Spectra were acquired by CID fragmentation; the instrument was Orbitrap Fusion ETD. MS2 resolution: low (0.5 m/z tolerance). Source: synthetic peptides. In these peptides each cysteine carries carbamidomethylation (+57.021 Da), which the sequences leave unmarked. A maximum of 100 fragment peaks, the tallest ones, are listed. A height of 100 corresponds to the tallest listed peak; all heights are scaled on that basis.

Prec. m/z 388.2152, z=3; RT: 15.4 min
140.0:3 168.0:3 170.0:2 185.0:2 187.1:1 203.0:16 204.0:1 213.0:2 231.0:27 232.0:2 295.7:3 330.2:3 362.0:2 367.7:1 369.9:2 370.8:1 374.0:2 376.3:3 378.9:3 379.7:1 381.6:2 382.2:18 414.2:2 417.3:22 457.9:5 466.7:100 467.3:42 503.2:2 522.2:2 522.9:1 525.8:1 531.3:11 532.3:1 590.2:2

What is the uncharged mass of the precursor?
Neutral mass = 3 × (m/z − 1.00728) = 1161.624 Da.

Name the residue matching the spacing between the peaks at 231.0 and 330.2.
The spacing comes out at 99.2. That corresponds to valine (V), residue mass 99.1.

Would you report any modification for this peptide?
Modifications to report: none.

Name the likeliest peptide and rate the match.
TEVGSVSEVKK (prob. 99%)

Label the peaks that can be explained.
203.0 a2, 213.0 b2-18, 231.0 b2, 295.7 y5^2+, 330.2 b3, 382.2 prec-18^3+, 417.3 y8^2+, 457.9 y9-18^2+, 466.7 y9^2+, 522.2 y10-18^2+, 531.3 y10^2+, 590.2 y5

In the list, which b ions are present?
b2 and b3.

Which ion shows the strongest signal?
Ion: y9^2+. m/z: 466.7. Corresponds to the last 9 residues (VGSVSEVKK), charge 2+.

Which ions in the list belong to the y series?
y5, y8, y9 and y10.